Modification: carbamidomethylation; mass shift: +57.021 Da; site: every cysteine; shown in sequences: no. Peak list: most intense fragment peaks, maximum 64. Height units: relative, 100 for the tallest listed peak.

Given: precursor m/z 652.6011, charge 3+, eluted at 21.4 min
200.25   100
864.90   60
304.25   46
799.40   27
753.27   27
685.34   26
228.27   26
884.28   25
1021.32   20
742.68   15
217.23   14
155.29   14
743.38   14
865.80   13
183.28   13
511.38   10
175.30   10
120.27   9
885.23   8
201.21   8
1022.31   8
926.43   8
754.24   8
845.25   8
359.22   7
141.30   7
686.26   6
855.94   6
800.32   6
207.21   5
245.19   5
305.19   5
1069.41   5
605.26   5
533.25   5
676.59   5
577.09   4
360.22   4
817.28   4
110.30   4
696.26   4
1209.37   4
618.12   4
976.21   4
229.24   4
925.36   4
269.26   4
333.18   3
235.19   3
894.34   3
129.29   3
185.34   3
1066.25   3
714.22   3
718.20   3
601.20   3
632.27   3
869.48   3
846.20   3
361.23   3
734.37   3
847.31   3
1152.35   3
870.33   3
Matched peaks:
- imm. H, 110.30
- y1, 175.30
- a2, 200.25
- b2, 228.27
- y2, 304.25
- b3, 359.22
- y8++, 511.38
- y4, 533.25
- y10++, 605.26
- y11++, 685.34
- y5, 696.26
- y12++, 742.68
- y6, 753.27
- y6 13C, 754.24
- y13++, 799.40
- y14++, 864.90
- y7, 884.28
- y7 13C, 885.23
- y8, 1021.32
- y8 13C, 1022.31
- y10, 1209.37
Best hit: NIMLDCGMHMGYNDER - 99%
Modifications: only the fixed ones | Molecular formula: C78H122N24O27S4 | Calculated monoisotopic mass: 1954.7794 Da | Precursor mass error: +1.1 ppm | Matched intensity: 66% | Bond coverage: 12 of 15 | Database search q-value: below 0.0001 | Source protein: Integrator complex subunit 11 (IntS11, Q9VAH9) | Protein's organism: Drosophila melanogaster | Precursor neutral mass: 1954.781 Da | Residues whose order the peaks leave open: N1-I2, G7-M8, N13-D14

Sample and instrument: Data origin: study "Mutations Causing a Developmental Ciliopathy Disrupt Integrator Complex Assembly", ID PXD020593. Species in the dataset: Drosophila melanogaster and Homo sapiens. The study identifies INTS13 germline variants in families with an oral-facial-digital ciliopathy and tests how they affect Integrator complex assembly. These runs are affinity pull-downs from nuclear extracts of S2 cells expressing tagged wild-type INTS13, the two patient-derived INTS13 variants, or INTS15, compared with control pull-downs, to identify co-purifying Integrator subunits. Recorded for this sample: strain: S2. Digestion of the proteins employed trypsin. Mass spectrometer: Orbitrap Fusion. Fragment tolerance: 0.5 m/z.